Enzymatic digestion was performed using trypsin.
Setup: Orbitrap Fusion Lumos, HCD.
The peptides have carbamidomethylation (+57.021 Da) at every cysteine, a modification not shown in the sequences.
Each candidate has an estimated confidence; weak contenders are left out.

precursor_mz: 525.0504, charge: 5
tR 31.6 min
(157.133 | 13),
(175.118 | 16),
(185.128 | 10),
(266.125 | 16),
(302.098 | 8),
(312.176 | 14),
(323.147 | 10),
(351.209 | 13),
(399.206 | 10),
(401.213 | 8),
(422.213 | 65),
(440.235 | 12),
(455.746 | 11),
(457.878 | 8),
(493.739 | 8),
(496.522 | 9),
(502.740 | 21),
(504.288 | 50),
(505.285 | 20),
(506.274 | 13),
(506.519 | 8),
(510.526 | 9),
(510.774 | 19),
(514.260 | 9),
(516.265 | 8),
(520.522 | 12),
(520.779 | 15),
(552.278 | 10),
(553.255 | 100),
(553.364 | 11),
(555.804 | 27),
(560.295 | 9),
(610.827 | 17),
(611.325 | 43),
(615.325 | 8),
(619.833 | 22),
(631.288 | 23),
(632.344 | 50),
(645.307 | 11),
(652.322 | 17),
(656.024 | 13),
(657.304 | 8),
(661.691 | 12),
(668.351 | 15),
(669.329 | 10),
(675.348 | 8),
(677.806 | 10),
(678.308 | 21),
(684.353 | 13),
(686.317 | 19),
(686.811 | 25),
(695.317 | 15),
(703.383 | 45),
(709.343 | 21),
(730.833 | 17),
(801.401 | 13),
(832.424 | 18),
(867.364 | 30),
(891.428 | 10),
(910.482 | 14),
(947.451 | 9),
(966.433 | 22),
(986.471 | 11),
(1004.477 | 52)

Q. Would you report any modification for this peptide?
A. Yes, namely a diglycine remnant of ubiquitin on K22.

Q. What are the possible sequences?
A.
#1 HQGVMVGMGQKDSYVGDEAQSK(gg)R [0.99]

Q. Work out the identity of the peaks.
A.
- 175.12: y1
- 504.29: y3
- 632.34: y4
- 703.38: y5
- 832.42: y6
- 947.45: y7
- 1004.48: y8
- 502.74: y8²⁺
- 552.28: y9²⁺
- 891.43: y15²⁺
- 657.30: y17³⁺
- 266.13: b2
- 323.15: b3
- 422.21: b4
- 553.26: b5
- 652.32: b6
- 709.34: b7
- 678.31: b13²⁺
- 615.33: y4-NH3
- 986.47: y8-H2O
- 493.74: y8-H2O²⁺
- 302.10: int. GDE

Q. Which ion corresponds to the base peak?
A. m/z 553.255 is b5: the first 5 residues (HQGVM), charge 1+.

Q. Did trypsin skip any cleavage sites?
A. Count: 1. Location: after K11.